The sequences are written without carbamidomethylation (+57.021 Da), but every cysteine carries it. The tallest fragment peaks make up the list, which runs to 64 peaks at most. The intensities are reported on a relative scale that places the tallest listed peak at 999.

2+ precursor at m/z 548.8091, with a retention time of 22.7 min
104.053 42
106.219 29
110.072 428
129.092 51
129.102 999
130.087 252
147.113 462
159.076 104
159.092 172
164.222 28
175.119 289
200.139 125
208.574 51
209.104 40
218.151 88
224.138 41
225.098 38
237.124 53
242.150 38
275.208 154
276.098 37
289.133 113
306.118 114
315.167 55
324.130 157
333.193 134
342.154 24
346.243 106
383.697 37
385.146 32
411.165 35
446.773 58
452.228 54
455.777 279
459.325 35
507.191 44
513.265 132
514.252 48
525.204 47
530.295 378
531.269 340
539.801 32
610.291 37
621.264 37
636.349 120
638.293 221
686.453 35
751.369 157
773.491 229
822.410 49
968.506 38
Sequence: DAHSNLLAKK
Probability correct: 0.99
Close rivals: none
Molecular formula: C47H81N15O15
Theoretical neutral mass: 1095.6037 Da
Precursor error: -0.0 ppm
Share of listed intensity explained: 65%
Bond coverage: 8 of 9
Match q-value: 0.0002
Protein match: Protein NipSnap homolog 2 (NIPSNAP2, O75323)
Residues: 59-68
Protein's organism: Homo sapiens
Precursor neutral mass: 1095.604 Da
Annotated peaks: 110.07 [imm H] | 129.10 [y1-H2O+] | 130.09 [y1-NH3+] | 147.11 [y1+] | 159.08 [a2+] | 200.14 [internal AK] | 209.10 [internal AH] | 225.10 [internal HS] | 275.21 [y2+] | 306.12 [b3-H2O+] | 315.17 [internal SNL] | 324.13 [b3+] | 346.24 [y3+] | 411.17 [b4+] | 446.77 [y8-H2O++] | 452.23 [internal HSNL] | 455.78 [y8++] | 459.33 [y4+] | 507.19 [b5-H2O+] | 525.20 [b5+] | 539.80 [p-H2O++] | 610.29 [a6+] | 621.26 [b6-NH3+] | 638.29 [b6+] | 686.45 [y6+] | 751.37 [b7+] | 773.49 [y7+] | 822.41 [b8+]

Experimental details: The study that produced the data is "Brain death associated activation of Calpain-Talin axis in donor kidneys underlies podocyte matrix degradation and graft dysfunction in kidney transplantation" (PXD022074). Species: Homo sapiens. The protease used was trypsin. Acquisition instrument: Q Exactive HF.